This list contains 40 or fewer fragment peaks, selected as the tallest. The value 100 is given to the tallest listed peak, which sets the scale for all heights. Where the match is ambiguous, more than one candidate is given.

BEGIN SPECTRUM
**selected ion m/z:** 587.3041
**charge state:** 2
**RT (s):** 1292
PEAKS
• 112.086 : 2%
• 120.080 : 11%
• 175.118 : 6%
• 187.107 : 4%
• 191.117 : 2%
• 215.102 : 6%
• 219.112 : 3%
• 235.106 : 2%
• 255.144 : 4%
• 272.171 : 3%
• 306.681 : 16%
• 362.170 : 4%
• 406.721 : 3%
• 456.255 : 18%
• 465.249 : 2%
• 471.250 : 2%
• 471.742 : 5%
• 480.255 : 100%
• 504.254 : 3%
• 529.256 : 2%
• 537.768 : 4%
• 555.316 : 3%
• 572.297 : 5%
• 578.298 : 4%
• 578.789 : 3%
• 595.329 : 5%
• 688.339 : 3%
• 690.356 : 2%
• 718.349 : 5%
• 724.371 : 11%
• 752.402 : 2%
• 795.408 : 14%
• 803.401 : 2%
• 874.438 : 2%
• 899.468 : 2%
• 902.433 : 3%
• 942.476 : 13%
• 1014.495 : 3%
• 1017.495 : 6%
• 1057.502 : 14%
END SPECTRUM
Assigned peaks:
y1 175.118
y2 272.171
y4 456.255
y5++ 306.681
y7++ 406.721
y8++ 480.255
y9++ 537.768
b2 215.102
b3 362.170
b6 718.349
b8 902.433
y2-NH3 255.144
y5-NH3 595.329
y6-NH3 724.371
y7-NH3 795.408
y8-NH3 942.476
y8-H2O++ 471.250
y8-NH3++ 471.742
y9-NH3 1057.502
y9-NH3++ 529.256
a2 187.107
a6 690.356
a8 874.438
precursor-H2O++ 578.298
precursor-NH3++ 578.789
internal FA-CO 191.117
internal FA 219.112
internal FAER 504.254
imm R-NH3 112.086
imm F 120.080
Ranking:
#1 VDFAERPSPR - 0.99
Mods: none; Elemental formula: C51H80N16O16; Calculated mass: 1172.5938 Da; Precursor mass error: -0.1 ppm; Share of listed intensity explained: 90%; Bonds covered: 7 of 9; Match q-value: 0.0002; Order not shown by the fragments: A4-E5, P7-S8

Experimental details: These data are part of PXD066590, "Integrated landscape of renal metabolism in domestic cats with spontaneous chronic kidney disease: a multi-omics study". The sample was sourced from Felis catus. For digestion, trypsin was used. The peptides were measured on Orbitrap Fusion Lumos.